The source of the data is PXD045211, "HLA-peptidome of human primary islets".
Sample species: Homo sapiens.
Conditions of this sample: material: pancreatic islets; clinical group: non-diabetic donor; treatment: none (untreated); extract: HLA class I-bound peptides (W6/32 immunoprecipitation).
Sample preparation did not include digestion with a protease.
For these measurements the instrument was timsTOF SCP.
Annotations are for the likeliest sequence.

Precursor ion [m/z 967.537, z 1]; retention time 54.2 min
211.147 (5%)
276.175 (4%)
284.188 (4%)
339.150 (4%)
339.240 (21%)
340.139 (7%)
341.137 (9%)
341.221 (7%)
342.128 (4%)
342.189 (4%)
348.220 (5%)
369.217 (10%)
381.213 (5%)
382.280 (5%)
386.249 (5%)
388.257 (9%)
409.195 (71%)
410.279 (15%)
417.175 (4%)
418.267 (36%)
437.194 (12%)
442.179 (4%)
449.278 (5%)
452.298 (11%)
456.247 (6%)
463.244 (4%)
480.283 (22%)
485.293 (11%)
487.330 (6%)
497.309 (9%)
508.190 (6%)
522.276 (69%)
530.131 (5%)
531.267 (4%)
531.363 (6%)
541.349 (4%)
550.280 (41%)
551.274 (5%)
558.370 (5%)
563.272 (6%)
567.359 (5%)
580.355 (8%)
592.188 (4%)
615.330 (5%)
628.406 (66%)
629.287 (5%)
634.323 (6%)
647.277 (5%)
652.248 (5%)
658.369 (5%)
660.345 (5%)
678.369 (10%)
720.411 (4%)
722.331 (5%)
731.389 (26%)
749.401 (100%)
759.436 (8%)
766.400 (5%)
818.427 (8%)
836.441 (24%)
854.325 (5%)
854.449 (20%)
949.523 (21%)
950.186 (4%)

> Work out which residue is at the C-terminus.
The residue is leucine or isoleucine (L/I).

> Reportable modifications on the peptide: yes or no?
Yep: cyclisation to pyroglutamate on the N-terminus.

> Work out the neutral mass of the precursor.
Multiplying (m/z − 1.00728) by 1 gives a neutral mass of 966.530 Da.

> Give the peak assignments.
211.147 internal-PL | 339.240 internal-PLK | 340.139 b3 | 342.189 internal-MPL | 409.195 a4 | 410.279 internal-PLKA | 418.267 y4 | 437.194 b4 | 497.309 internal-PLKAS | 522.276 a5 | 531.363 y5 | 550.280 b5 | 551.274 b5 isotope | 628.406 y6 | 660.345 b6-H2O | 678.369 b6 | 731.389 b7-H2O | 749.401 b7 | 759.436 y7 | 818.427 b8-H2O | 836.441 b8 | 949.523 p-H2O

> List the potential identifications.
[-17.0265]-QPMPLKASL (almost certain)